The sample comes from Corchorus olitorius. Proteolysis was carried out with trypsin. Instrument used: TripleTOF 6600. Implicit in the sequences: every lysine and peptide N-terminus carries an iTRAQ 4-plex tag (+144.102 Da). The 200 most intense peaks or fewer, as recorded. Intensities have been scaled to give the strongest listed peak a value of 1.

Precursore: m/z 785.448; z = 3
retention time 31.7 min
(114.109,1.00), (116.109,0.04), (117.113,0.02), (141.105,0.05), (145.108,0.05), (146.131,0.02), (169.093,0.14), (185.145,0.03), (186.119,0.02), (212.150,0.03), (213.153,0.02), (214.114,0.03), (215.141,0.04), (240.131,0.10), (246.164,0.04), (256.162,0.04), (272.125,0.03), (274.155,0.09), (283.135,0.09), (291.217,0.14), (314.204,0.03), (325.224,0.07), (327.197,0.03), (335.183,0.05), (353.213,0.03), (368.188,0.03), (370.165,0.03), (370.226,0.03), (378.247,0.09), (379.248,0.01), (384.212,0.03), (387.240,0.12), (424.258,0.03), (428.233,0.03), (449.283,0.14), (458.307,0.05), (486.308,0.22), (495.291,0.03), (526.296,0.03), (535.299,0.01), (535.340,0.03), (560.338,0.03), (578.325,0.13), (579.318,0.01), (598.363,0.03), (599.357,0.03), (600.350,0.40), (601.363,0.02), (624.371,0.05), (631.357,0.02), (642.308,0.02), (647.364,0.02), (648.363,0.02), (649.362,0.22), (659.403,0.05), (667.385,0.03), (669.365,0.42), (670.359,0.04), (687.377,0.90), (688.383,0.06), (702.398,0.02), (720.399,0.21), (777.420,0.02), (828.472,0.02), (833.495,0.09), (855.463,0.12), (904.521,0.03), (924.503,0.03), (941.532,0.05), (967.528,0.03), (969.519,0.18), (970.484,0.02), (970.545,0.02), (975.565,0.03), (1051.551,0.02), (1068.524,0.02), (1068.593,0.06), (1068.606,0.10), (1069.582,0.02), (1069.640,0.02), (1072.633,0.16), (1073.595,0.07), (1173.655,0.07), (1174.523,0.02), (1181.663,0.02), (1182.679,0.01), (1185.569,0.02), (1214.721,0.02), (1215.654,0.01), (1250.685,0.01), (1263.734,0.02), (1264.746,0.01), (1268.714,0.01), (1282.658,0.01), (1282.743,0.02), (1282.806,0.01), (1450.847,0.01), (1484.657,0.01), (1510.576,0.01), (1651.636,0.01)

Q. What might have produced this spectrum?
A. ELVNSPANVLTPAALAAEASK, probability 0.99

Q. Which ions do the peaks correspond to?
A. 114.109 tag reporter; 116.109 tag reporter; 117.113 tag reporter; 145.108 cleaved tag; 215.141 LT internal; 240.131 PAA internal; 246.164 a1; 256.162 AAL internal; 272.125 AAE internal; 274.155 b1; 291.217 y1; 314.204 VLT internal; 378.247 y2; 379.248 y2 M+1; 387.240 b2; 424.258 PAALA internal; 449.283 y3; 458.307 a3; 486.308 b3; 495.291 PANVL internal; 560.338 y4-H2O; 578.325 y4; 600.350 b4; 601.363 b4 M+1; 631.357 y5-H2O; 649.362 y5; 669.365 b5-H2O; 670.359 b5-NH3; 687.377 b5; 688.383 b5 M+1; 702.398 y6-H2O; 720.399 y6; 777.420 y15-NH3 2+; 833.495 y7; 855.463 b7; 904.521 y8; 941.532 a8; 969.519 b8; 975.565 y9; 1051.551 b9-NH3; 1068.593 b9; 1069.582 b9 M+1; 1072.633 y10; 1173.655 y11; 1181.663 b10; 1182.679 b10 M+1; 1268.714 y12-H2O; 1282.743 b11; 1450.847 b13

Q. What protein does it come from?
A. Cytosol aminopeptidase domain-containing protein (COLO4_18809, A0A1R3J7R5), residues 269 to 289.

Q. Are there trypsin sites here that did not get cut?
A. None present.

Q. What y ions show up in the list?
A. y1, y2, y3, y4, y5, y6, y7, y8, y9, y10 and y11.

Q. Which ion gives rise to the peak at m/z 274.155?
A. m/z: 274.155 | Ion: b1 | Description: the first residue (E), charge 1+